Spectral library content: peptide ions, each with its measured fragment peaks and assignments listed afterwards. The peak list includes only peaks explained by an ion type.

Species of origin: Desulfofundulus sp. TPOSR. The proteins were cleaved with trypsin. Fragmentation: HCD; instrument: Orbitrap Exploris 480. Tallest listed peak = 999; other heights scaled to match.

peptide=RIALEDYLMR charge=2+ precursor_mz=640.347
102.055 90 imm. E
104.054 114 imm. M
112.088 55 imm. R-NH3
136.076 241 imm. Y
157.109 120 y1-H2O
175.120 509 y1
185.129 53 internal IA
289.133 166 y2-NH3
402.219 51 y3-NH3
582.308 788 y4
631.342 84 prec-H2O^2+
631.835 999 prec-NH3^2+
681.363 139 b6-NH3
697.335 86 y5
698.387 920 b6
826.380 53 y6
861.445 235 b7
939.468 64 y7
946.540 86 a8
974.533 260 b8
1010.502 187 y8
1077.578 87 a9
1105.583 197 b9
1123.589 244 y9
Probability correct: 99%

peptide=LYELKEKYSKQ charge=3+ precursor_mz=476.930
101.071 59 imm. Q
130.050 178 y1-NH3
136.076 799 imm. Y
147.077 444 y1
216.135 91 internal SK
242.187 70 internal LK
249.160 703 a2
258.147 32 y2-NH3
265.119 149 internal YE-CO
275.173 86 y2
277.156 115 b2
293.114 252 internal YE
362.205 95 y3
371.231 29 internal ELK
406.197 86 b3
447.244 33 y7-NH3^2+
455.755 179 y7^2+
500.275 33 internal ELKE
503.784 96 y8-NH3^2+
507.296 51 internal KYSK
512.297 333 y8^2+
525.267 150 y4
567.813 583 y9-H2O^2+
576.818 460 y9^2+
636.339 109 y5-NH3
649.344 64 y10-H2O^2+
649.839 105 y10-NH3^2+
653.364 134 y5
658.350 999 y10^2+
782.408 252 y6
910.501 203 y7
1006.559 80 y8-NH3
1023.586 108 y8
Probability correct: 99%

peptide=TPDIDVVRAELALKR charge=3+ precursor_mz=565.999
171.114 149 a2
175.120 124 y1
181.098 19 b2-H2O
185.093 39 internal PD-CO
199.109 90 b2
213.088 149 internal PD
296.126 19 b3-H2O
314.135 95 b3
326.174 23 internal PDI
399.226 28 a4
427.223 16 b4
441.200 24 internal PDID
478.807 22 y8^2+
487.338 24 y4
528.341 68 y9^2+
532.316 980 y14^3+
559.994 91 prec-H2O^3+
577.874 195 y10^2+
600.421 36 y5
626.874 19 y11-NH3^2+
635.388 555 y11^2+
691.930 486 y12^2+
740.936 42 y13-NH3^2+
749.444 999 y13^2+
797.970 327 y14^2+
800.497 18 y7
Probability correct: 99%

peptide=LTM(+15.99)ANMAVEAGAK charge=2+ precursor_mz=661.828
129.102 283 y1-H2O
130.087 54 y1-NH3
147.113 124 y1
187.145 322 a2
191.087 125 internal M(+15.99)A-CO
197.130 54 b2-H2O
215.140 230 b2
218.150 58 y2
219.081 151 internal M(+15.99)A
249.091 222 internal TM(+15.99)
275.173 160 y3
320.128 72 internal TM(+15.99)A
333.127 98 internal M(+15.99)AN
344.167 117 b3-H2O
346.209 312 y4
362.176 103 b3
433.214 77 b4
457.245 74 y5-H2O
475.252 422 y5
522.766 194 y11-CH4SO^2+
530.225 50 b5-NH3
545.756 54 y11-H2O^2+
546.247 125 y11-NH3^2+
554.763 183 y11^2+
573.291 53 y12-CH4SO^2+
574.323 349 y6
596.286 46 y12-H2O^2+
596.775 46 y12-NH3^2+
605.291 206 y12^2+
629.827 177 prec-CH4SO^2+
645.360 719 y7
776.400 558 y8
873.411 88 y9-NH3
890.444 796 y9
961.482 999 y10
1044.516 296 y11-CH4SO
1108.516 379 y11
1209.556 84 y12
Probability correct: 99%

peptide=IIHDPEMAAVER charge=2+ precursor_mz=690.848
110.072 326 imm. H
175.120 98 y1
199.182 108 a2
251.151 45 internal IH
253.094 512 internal HD
346.227 42 b3-H2O
364.236 190 b3
366.180 69 internal IHD
479.263 151 b4
545.310 29 y5
577.769 479 y10^2+
634.310 57 y11^2+
676.344 60 y6
682.339 31 prec-NH3^2+
902.444 999 y8
1017.473 296 y9
1154.540 101 y10
Probability correct: 90%

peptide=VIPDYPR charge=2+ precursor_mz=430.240
136.076 25 imm. Y
175.119 85 y1
185.094 43 internal PD-CO
185.165 564 a2
213.088 104 internal PD
213.161 121 b2
255.147 60 y2-NH3
272.173 75 y2
315.159 14 y5-H2O^2+
324.162 625 y5^2+
376.152 26 internal PDY
418.214 21 y3-NH3
435.237 492 y3
550.264 352 y4
630.289 32 y5-NH3
647.317 999 y5
Probability correct: 95%